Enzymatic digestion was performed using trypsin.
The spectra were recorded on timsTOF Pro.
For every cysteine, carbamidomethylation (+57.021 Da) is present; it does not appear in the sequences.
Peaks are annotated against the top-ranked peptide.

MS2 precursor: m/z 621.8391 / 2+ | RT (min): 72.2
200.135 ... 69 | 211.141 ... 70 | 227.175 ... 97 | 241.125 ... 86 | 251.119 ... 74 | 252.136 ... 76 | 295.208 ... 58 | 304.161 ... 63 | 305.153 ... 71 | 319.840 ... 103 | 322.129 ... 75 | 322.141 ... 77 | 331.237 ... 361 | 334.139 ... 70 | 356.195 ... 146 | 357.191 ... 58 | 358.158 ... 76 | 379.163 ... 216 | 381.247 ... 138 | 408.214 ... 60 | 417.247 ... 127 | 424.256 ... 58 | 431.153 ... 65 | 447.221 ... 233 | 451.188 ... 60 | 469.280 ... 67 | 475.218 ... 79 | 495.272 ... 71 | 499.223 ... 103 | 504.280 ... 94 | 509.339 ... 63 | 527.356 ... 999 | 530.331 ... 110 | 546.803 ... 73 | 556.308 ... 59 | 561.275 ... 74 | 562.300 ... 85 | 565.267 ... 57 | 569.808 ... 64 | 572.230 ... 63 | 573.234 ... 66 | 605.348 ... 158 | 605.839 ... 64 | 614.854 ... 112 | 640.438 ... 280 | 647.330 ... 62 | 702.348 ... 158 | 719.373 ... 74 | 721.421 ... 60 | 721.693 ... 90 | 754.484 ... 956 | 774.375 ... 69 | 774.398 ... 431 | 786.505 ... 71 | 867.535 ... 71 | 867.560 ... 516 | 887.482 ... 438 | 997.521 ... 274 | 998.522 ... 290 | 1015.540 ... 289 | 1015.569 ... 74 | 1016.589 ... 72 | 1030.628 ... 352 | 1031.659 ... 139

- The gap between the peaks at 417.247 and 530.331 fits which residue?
  The gap comes to 113.084. The residue that fits is leucine or isoleucine (L/I), residue mass 113.084.

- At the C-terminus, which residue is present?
  Arginine, symbol R.

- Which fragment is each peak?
  y2 +ER	304.161
y3 +L	417.247
y4 +L	530.331
y6 +ED	774.398
y7 +I	887.482
y8 +Q	1015.540
b3 +NIQ	356.195
b4 +I	469.280
y8-18	997.521
y8-17	998.522
y9-17^2	556.308
a2	200.135
int IED	358.158

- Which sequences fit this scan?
  NIQIEDLLER (99%)